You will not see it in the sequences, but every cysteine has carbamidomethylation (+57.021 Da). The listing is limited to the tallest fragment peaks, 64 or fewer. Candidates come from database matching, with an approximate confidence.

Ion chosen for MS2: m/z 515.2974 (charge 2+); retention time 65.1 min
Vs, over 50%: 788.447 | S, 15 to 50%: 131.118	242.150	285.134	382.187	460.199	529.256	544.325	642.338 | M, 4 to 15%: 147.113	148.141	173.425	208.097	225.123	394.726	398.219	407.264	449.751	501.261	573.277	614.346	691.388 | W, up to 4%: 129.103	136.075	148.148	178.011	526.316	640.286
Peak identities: 147.113 is y1; 407.264 is y3; 544.325 is y4; 691.388 is y5; 788.447 is y6; 394.726 is y6++; 242.150 is b2; 129.103 is y1-H2O; 526.316 is y4-H2O; 225.123 is b2-NH3; 285.134 is internal FH; 382.187 is internal PFH; 398.219 is internal HFI; 529.256 is internal PFHF; 642.338 is internal PFHFI
Matches:
1. IQPFHFIK [99%]
Modifications: none
Calculated mass: 1028.5807 Da
Precursor error: -0.5 ppm
Share of listed intensity explained: 71%
Bond coverage: 5 of 7
Protein's organism: Homo sapiens

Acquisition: The sample material stems from Homo sapiens. Sample conditions: strain: HepG2; material: cell lysate; extract: anti-Flag pull-down; time: 24 h after adenovirus. Proteolysis: trypsin. Data were collected with HCD fragmentation on Orbitrap Fusion.